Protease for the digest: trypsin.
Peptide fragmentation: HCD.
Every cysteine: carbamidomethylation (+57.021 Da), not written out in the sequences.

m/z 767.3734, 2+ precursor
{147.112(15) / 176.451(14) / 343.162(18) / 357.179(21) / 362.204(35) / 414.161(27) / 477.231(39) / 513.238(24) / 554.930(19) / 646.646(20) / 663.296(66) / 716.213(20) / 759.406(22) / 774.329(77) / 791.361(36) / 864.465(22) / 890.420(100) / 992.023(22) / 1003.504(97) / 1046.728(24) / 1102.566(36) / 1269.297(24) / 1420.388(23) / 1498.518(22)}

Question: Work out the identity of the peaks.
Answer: 147.112 y1, 362.204 y4, 414.161 b5-H2O, 477.231 y5, 513.238 b6-H2O, 663.296 y7, 774.329 y8-NH3, 791.361 y8, 890.420 y9, 1003.504 y10, 1102.566 y11

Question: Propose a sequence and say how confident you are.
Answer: GADSTVLVQGEN(+0.98)GTGK
Est. probability: 0.98
Alternative assignments: nothing close